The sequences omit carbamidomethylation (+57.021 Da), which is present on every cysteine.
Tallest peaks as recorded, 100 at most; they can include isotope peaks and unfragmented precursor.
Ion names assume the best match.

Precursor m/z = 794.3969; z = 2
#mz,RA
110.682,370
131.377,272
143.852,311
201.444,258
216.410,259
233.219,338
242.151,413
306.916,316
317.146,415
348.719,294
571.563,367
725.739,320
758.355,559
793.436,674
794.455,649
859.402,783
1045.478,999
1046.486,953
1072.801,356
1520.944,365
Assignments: b3 (317.146) | y7 (758.355) | y8 (859.402) | y9 (1045.478) | y9 iso1 (1046.486)
Peptide matches:
  TSQLIWTSSSNAHR [highly likely]
Modifications: none
Molecular formula: C67H106N22O23
Calculated mass: 1586.7801 Da
Source protein: 3-keto-steroid reductase/17-beta-hydroxysteroid dehydrogenase 7 (hsd17b7, A0A8C4HDY4)
Residues: 177-190
Organism: Dicentrarchus labrax
Neutral mass: 1586.779 Da
Order not shown by the fragments: T1-Q3, S8-R14

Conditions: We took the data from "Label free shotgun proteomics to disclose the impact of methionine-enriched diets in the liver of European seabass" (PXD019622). The sample was taken from Dicentrarchus labrax. The sample: material: liver; time: 85 days of feeding. enzyme=trypsin. Instrument = Q Exactive.